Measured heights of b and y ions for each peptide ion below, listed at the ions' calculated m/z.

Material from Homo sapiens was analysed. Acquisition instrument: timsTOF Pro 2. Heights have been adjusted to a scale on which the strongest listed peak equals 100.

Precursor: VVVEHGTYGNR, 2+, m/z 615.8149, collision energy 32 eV
(564.314,94) <b5>,
(610.294,100) <y5>,
(621.336,35) <b6>,
(667.316,56) <y6>,
(722.383,69) <b7>,
(804.375,14) <y7>,
(933.417,54) <y8>,
(942.468,87) <b9>,
(1032.486,15) <y9>

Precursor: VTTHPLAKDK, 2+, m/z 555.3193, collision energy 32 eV
(262.140,13) <y2>,
(390.235,7) <y3>,
(439.230,13) <b4>,
(461.272,15) <y4>,
(536.283,1) <b5>,
(574.356,13) <y5>,
(649.367,9) <b6>,
(671.409,100) <y6>,
(720.404,7) <b7>,
(808.468,18) <y7>,
(848.499,10) <b8>,
(909.515,22) <y8>,
(963.526,22) <b9>,
(1010.563,8) <y9>

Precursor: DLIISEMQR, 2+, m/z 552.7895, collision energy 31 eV
(229.118,30) <b2>,
(303.178,26) <y2>,
(342.202,48) <b3>,
(434.218,42) <y3>,
(455.286,23) <b4>,
(563.261,14) <y4>,
(650.293,64) <y5>,
(763.377,100) <y6>,
(876.461,41) <y7>

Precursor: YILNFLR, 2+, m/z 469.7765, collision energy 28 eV
(277.155,11) <b2>,
(390.239,16) <b3>,
(435.271,16) <y3>,
(549.314,45) <y4>,
(662.398,100) <y5>,
(775.482,35) <y6>

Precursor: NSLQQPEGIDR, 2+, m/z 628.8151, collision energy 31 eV
(290.146,23) <y2>,
(315.166,20) <b3>,
(403.230,9) <y3>,
(443.225,12) <b4>,
(460.251,19) <y4>,
(571.283,29) <b5>,
(589.294,7) <y5>,
(668.336,26) <b6>,
(686.347,100) <y6>,
(797.379,13) <b7>,
(814.405,79) <y7>,
(942.464,37) <y8>,
(967.484,18) <b9>,
(1055.548,9) <y9>,
(1082.511,6) <b10>,
(1142.580,10) <y10>

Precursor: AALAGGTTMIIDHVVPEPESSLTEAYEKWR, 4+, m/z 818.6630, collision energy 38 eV
(256.166,68) <b3>,
(327.203,26) <b4>,
(384.224,44) <b5>,
(426.722,79) <y6++>,
(489.293,60) <y3>,
(618.336,59) <y4>,
(685.341,49) <y11++>,
(725.890,59) <b15++>,
(749.862,10) <y12++>,
(774.416,10) <b16++>,
(781.399,95) <y5>,
(798.389,94) <y13++>,
(852.436,10) <y6>,
(911.436,100) <y15++>,
(960.971,40) <y16++>,
(981.479,53) <y7>,
(995.501,30) <b20++>,
(1079.034,36) <y18++>,
(1082.526,38) <y8>,
(1095.559,63) <b22++>,
(1136.548,48) <y19++>,
(1195.611,21) <y9>,
(1249.632,36) <y21++>,
(1315.152,37) <y22++>,
(1327.655,41) <b26++>,
(1369.675,37) <y11>

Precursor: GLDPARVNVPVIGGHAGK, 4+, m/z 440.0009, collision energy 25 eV
(286.140,40) <b3>,
(412.230,68) <y4>,
(418.243,100) <y9++>,
(469.252,54) <y5>,
(526.273,64) <y6>,
(574.333,7) <y12++>,
(610.331,32) <b6>,
(639.357,49) <y7>,
(652.383,68) <y13++>,
(687.902,57) <y14++>,
(738.426,46) <y8>,
(823.442,75) <b8>,
(835.478,45) <y9>

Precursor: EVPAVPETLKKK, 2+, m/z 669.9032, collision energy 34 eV
(229.118,48) <b2>,
(326.171,51) <b3>,
(403.303,22) <y3>,
(496.277,35) <b5>,
(746.477,26) <y6>,
(843.530,100) <y7>,
(942.598,21) <y8>,
(1013.635,26) <y9>,
(1110.688,31) <y10>

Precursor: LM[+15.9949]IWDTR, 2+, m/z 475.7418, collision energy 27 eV
(261.127,13) <b2>,
(276.167,9) <y2>,
(374.211,6) <b3>,
(391.194,7) <y3>,
(560.290,5) <b4>,
(577.273,22) <y4>,
(675.317,3) <b5>,
(690.357,100) <y5>,
(837.392,12) <y6>

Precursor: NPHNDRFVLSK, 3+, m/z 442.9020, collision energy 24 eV
(234.145,16) <y2>,
(347.229,9) <y3>,
(367.670,28) <b6++>,
(375.237,17) <y6++>,
(441.204,33) <b7++>,
(446.297,32) <y4>,
(489.772,41) <y8++>,
(490.738,18) <b8++>,
(547.281,34) <b9++>,
(558.301,100) <y9++>,
(578.232,4) <b5>,
(590.797,29) <b10++>,
(606.828,57) <y10++>,
(864.494,18) <y7>,
(978.537,23) <y8>,
(980.470,20) <b8>,
(1093.554,10) <b9>,
(1115.596,7) <y9>

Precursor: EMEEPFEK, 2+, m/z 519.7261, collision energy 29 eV
(261.090,13) <b2>,
(276.155,23) <y2>,
(390.133,18) <b3>,
(423.224,15) <y3>,
(519.176,11) <b4>,
(520.277,100) <y4>,
(649.319,35) <y5>,
(763.297,12) <b6>,
(778.362,52) <y6>,
(909.402,15) <y7>

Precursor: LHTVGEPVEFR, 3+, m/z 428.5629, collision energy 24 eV
(251.150,33) <b2>,
(319.169,26) <b6++>,
(322.187,48) <y2>,
(324.179,44) <y5++>,
(352.198,8) <b3>,
(451.230,49) <y3>,
(451.266,15) <b4>,
(508.288,48) <b5>,
(550.298,66) <y4>,
(637.330,31) <b6>,
(647.351,100) <y5>,
(734.383,4) <b7>,
(833.415,12) <y7>,
(833.452,18) <b8>